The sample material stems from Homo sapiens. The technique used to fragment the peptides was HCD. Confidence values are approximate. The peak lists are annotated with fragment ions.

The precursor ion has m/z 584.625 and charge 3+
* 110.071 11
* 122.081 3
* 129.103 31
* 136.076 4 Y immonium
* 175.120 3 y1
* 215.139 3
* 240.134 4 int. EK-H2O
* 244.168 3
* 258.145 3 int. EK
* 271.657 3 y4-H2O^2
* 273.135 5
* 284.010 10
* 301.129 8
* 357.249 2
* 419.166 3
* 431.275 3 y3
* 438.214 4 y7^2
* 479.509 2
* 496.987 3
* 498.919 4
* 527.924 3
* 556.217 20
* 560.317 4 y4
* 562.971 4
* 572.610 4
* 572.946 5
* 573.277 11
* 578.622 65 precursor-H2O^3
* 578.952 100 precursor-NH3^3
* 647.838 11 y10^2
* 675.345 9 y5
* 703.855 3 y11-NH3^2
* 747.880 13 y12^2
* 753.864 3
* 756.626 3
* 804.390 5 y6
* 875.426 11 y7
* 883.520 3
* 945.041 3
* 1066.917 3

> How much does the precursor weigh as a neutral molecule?
1750.853 Da, i.e. (m/z − 1.00728) × 3.

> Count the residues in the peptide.
14 residues in total.

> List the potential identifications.
* QEAEKYKAEDEKQR | 99%

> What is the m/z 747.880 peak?
The peak at m/z 747.880 comes from y12^2, that is, the last 12 residues (AEKYKAEDEKQR), charge 2+.

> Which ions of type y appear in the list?
y1, y3, y4, y5, y6, y7, y10 and y12.

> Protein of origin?
Heat shock cognate 71 kDa protein (HSPA8, P11142), residues 520 to 533.